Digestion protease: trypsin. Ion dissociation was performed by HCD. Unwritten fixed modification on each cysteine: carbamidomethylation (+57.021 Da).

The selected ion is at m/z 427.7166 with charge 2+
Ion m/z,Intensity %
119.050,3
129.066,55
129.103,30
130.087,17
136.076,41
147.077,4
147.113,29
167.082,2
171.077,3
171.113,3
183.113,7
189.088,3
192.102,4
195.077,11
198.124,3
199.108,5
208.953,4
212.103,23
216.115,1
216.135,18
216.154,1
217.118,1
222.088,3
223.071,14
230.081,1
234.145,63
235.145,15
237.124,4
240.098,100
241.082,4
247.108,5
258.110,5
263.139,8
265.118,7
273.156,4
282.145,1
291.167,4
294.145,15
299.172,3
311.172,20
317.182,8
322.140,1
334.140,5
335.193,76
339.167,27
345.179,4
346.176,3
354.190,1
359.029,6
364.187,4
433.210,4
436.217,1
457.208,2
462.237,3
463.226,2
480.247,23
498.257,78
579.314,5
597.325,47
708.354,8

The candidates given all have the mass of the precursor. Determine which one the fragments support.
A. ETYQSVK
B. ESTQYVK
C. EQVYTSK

Option C: EQVYTSK. A count of matched b and y ions gives 1 for A, 1 for B and 6 for C.

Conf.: high, 99%
Fragment annotation:
- b2-H2O, 240.098
- y4, 498.257
- y3, 335.193
- y2, 234.145
- y5, 597.325
- imm(Y), 136.076
- y1-H2O, 129.103
- y1, 147.113
- b3-H2O, 339.167
- y4-H2O, 480.247
- y2-H2O, 216.135
- y1-NH3, 130.087
- internal VY-CO, 235.145
- y6-NH3, 708.354
- y3-H2O, 317.182
- internal VY, 263.139
- internal YT, 265.118
- y5-H2O, 579.314
- b2, 258.110
- internal YT-H2O, 247.108
- internal YT-CO, 237.124
- internal VYT, 364.187
- b2-NH3, 241.082
- internal TS-H2O, 171.077
- internal VYT-H2O, 346.176
- internal TS, 189.088
- y2-NH3, 217.118
- y6-H2O++, 354.190